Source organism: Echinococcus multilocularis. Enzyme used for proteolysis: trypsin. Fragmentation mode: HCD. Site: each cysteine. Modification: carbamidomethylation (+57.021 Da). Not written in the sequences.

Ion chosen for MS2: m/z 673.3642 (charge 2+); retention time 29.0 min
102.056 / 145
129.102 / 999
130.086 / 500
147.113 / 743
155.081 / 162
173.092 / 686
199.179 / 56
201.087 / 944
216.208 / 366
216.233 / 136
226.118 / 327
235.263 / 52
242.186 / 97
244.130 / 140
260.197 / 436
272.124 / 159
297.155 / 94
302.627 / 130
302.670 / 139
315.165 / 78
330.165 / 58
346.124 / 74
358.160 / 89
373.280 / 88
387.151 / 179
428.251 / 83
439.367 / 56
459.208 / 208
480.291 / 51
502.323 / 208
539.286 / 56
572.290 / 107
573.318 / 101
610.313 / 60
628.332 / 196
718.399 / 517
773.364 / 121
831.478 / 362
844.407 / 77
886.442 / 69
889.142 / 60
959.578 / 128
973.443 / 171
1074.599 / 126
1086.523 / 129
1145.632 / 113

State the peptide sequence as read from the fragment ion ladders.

The precursor ion at m/z 673.3642 carries charge 2+, so its neutral mass is 1344.714 Da.

The y ladder begins at 19.018 (water plus a proton) and is read from the C-terminus:
y1 147.113: +128.095 = K
y2 260.197: +113.084 = L/I
y3 373.280: +113.083 = L/I
y4 502.323: +129.043 = E
y6 718.399: +216.076 = a gap that may be D + T, or E + S (this step gives no order)
y7 831.478: +113.079 = L/I
y8 959.578: +128.100 = K
y9 1074.599: +115.021 = D
y10 1145.632: +71.033 = A
What remains between the final y ion and the whole peptide (MH+)? 200.09 = a gap that may be A + E (this step gives no order)

The b series is read from the N-terminus and starts from a proton (1.007):
b2 201.087: +200.080 = a gap that may be A + E (this step gives no order)
b3 272.124: +71.037 = A
b4 387.151: +115.027 = D
b6 628.332: +241.181 = a gap that may be K + L/I (this step gives no order)
b8 844.407: +216.075 = a gap that may be D + T, or E + S (this step gives no order)
b9 973.443: +129.036 = E
b10 1086.523: +113.080 = L/I
Spacing between the final b ion and MH+ minus water: 241.19 = a gap that may be K + L/I (this step gives no order)

These singly charged ions give only part of the sequence: [200.080 Da]ADKL[216.075 Da]ELLK. L = Leu or Ile.

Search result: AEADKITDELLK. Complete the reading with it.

200.080 Da is AE, whose residues add up to 200.080.
216.075 Da is TD, whose residues add up to 216.075.
The whole peptide comes to 1344.714 Da, against 1344.714 measured.

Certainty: 99%
Peaks accounted for: immonium E 102.056, y1-H2O 129.102, y1-NH3 130.086, y1 147.113, a2 173.092, b2 201.087, y2-H2O 242.186, a3 244.130, y2 260.197, b3 272.124, internal-ADK 315.165, internal-ITD 330.165, internal-TDE 346.124, internal-DEL 358.160, y3 373.280, b4 387.151, internal-ADKI 428.251, internal-ITDE 459.208, y8++ 480.291, y4 502.323, y10++ 573.318, b6-H2O 610.313, b6 628.332, y6 718.399, y7 831.478, b8 844.407, y8 959.578, b9 973.443, y9 1074.599, b10 1086.523, y10 1145.632